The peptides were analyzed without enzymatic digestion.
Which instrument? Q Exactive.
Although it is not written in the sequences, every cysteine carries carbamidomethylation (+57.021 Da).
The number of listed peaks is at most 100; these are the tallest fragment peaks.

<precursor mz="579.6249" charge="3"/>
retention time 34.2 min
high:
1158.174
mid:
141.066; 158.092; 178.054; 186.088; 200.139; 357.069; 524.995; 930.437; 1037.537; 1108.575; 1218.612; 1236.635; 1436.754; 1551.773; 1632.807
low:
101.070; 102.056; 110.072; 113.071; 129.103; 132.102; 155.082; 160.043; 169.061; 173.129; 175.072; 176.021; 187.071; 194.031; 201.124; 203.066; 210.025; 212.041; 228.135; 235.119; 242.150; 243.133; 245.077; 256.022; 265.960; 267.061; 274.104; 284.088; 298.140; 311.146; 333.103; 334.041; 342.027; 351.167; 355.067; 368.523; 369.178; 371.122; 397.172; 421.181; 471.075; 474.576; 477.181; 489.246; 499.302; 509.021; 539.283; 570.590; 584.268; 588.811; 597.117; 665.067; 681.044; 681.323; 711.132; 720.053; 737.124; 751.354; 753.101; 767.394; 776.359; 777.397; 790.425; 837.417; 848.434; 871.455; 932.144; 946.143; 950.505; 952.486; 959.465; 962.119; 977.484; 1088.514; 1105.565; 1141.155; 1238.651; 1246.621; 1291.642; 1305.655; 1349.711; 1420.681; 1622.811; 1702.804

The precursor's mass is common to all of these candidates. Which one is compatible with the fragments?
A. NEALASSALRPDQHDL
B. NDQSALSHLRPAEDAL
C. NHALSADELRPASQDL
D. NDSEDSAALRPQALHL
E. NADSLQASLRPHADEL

E

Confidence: 0.99
Peak identities:
132.102 → y1
584.268 → y5
681.323 → y6
837.417 → y7
950.505 → y8
1037.537 → y9
1108.575 → y10
1236.635 → y11
1349.711 → y12
1436.754 → y13
1551.773 → y14
1622.811 → y15
186.088 → b2
243.133 → y2-H2O
1218.612 → y11-H2O
767.394 → y14-H2O++
169.061 → b2-NH3
284.088 → b3-NH3
371.122 → b4-NH3
158.092 → a2
274.104 → int ADS
421.181 → int PHAD
101.070 → imm(Q)
102.056 → imm(E)
110.072 → imm(H)